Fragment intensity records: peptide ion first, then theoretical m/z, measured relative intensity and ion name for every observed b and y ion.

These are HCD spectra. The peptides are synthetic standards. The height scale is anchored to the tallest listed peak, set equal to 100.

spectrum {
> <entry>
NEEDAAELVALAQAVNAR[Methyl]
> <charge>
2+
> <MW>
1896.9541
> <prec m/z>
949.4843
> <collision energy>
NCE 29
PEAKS
pk 189.135 3 (y1)
pk 244.093 12 (b2)
pk 260.172 3 (y2)
pk 373.135 8 (b3)
pk 374.215 10 (y3)
pk 473.283 9 (y4)
pk 488.162 10 (b4)
pk 544.320 15 (y5)
pk 559.199 9 (b5)
pk 630.237 10 (b6)
pk 672.379 31 (y6)
pk 743.416 61 (y7)
pk 759.279 16 (b7)
pk 856.500 44 (y8)
pk 872.363 17 (b8)
pk 927.537 100 (y9)
pk 971.432 15 (b9)
pk 1026.605 65 (y10)
pk 1042.469 11 (b10)
pk 1139.690 45 (y11)
pk 1155.553 4 (b11)
pk 1226.590 2 (b12)
pk 1268.732 39 (y12)
pk 1339.769 26 (y13)
pk 1410.806 8 (y14)
pk 1525.833 8 (y15)
pk 1654.876 2 (y16)
}

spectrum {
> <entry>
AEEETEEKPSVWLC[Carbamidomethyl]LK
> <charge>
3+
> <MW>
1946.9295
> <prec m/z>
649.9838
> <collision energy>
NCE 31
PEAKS
pk 147.113 20 (y1)
pk 201.087 83 (b2)
pk 260.197 15 (y2)
pk 330.130 11 (b3)
pk 360.199 4 (y5^2+)
pk 420.228 26 (y3)
pk 459.172 5 (b4)
pk 501.776 14 (y8^2+)
pk 533.312 25 (y4)
pk 565.823 12 (y9^2+)
pk 630.344 5 (y10^2+)
pk 694.866 10 (y11^2+)
pk 719.391 37 (y5)
pk 745.390 46 (y12^2+)
pk 809.911 31 (y13^2+)
pk 818.459 9 (y6)
pk 874.432 58 (y14^2+)
pk 905.491 10 (y7)
pk 938.953 7 (y15^2+)
pk 1002.544 100 (y8)
pk 1130.639 11 (y9)
pk 1259.682 5 (y10)
pk 1388.724 3 (y11)
}

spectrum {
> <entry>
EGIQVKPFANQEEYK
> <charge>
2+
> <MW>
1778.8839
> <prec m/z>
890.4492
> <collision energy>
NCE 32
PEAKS
pk 147.113 8 (y1)
pk 187.071 10 (b2)
pk 300.155 14 (b3)
pk 310.176 23 (y2)
pk 428.214 33 (b4)
pk 439.219 5 (y3)
pk 527.282 17 (b5)
pk 563.264 3 (y9^2+)
pk 568.261 6 (y4)
pk 606.822 2 (b11^2+)
pk 627.312 6 (y10^2+)
pk 655.377 3 (b6)
pk 671.344 2 (b12^2+)
pk 696.320 4 (y5)
pk 735.865 1 (b13^2+)
pk 740.875 5 (y12^2+)
pk 752.430 2 (b7)
pk 797.417 3 (y13^2+)
pk 810.363 7 (y6)
pk 825.928 4 (y14^2+)
pk 899.499 2 (b8)
pk 970.536 2 (b9)
pk 1028.468 5 (y8)
pk 1084.579 3 (b10)
pk 1125.521 100 (y9)
pk 1212.637 1 (b11)
pk 1253.616 31 (y10)
pk 1341.680 2 (b12)
pk 1352.684 11 (y11)
pk 1470.722 3 (b13)
}

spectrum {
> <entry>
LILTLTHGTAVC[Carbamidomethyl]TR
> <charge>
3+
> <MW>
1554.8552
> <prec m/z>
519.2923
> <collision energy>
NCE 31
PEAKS
pk 175.119 5 (y1)
pk 227.175 28 (b2)
pk 276.167 2 (y2)
pk 340.259 1 (b3)
pk 436.197 5 (y3)
pk 451.219 30 (y8^2+)
pk 501.743 24 (y9^2+)
pk 535.266 4 (y4)
pk 558.285 15 (y10^2+)
pk 606.303 7 (y5)
pk 608.809 32 (y11^2+)
pk 665.351 100 (y12^2+)
pk 707.350 9 (y6)
pk 721.893 13 (y13^2+)
pk 764.372 41 (y7)
pk 901.431 22 (y8)
pk 1002.479 11 (y9)
pk 1115.563 2 (y10)
}

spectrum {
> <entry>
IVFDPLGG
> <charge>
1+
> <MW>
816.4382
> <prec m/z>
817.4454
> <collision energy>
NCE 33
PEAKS
pk 213.160 45 (b2)
pk 246.145 14 (y3)
pk 343.198 100 (y4)
pk 360.228 3 (b3)
pk 458.225 12 (y5)
pk 475.255 12 (b4)
pk 572.308 8 (b5)
pk 605.293 1 (y6)
pk 685.392 3 (b6)
pk 742.413 1 (b7)
}

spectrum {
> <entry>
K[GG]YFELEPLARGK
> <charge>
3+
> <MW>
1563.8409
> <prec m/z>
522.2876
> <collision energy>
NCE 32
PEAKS
pk 136.074 8 (imm(Y))
pk 147.113 7 (y1)
pk 204.134 3 (y2)
pk 321.208 48 (y6^2+)
pk 406.208 4 (b2)
pk 431.272 18 (y4)
pk 544.357 17 (y5)
pk 553.277 7 (b3)
pk 580.327 6 (y10^2+)
pk 641.409 100 (y6)
pk 661.859 2 (y11^2+)
pk 682.320 24 (b4)
pk 770.452 7 (y7)
pk 795.404 29 (b5)
pk 883.536 3 (y8)
pk 924.446 9 (b6)
}

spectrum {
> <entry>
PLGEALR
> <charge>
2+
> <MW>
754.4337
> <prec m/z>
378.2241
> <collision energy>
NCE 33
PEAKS
pk 175.119 30 (y1)
pk 211.144 6 (b2)
pk 268.166 1 (b3)
pk 288.203 5 (y2)
pk 359.240 18 (y3)
pk 488.283 5 (y4)
pk 545.304 100 (y5)
pk 658.388 72 (y6)
}